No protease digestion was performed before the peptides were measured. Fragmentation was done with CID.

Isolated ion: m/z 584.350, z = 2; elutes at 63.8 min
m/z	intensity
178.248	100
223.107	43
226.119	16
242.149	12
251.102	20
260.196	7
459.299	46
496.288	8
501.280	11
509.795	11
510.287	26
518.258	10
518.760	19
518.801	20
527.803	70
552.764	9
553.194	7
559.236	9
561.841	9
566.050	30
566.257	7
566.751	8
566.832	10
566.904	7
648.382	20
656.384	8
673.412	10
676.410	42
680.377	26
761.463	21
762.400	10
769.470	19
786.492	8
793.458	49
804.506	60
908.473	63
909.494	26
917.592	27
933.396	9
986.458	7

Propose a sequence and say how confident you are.
1) SYLKRIFQL, probability 99%

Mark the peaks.
a2 at 223.107, y2-H2O at 242.149, b2 at 251.102, y7^2 at 459.299, b8-H2O^2 at 509.795, b8-NH3^2 at 510.287, b8^2 at 518.801, b5 at 648.382, y5 at 676.410, b6 at 761.463, y6 at 804.506, y7 at 917.592

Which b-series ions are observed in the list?
b2, b5, b6 and b8.

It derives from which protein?
Alsin (ALS2, Q96Q42), residues 1417 to 1425.

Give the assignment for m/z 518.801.
Ion b8^2 is the peak at m/z 518.801: the first 8 residues (SYLKRIFQ), charge 2+.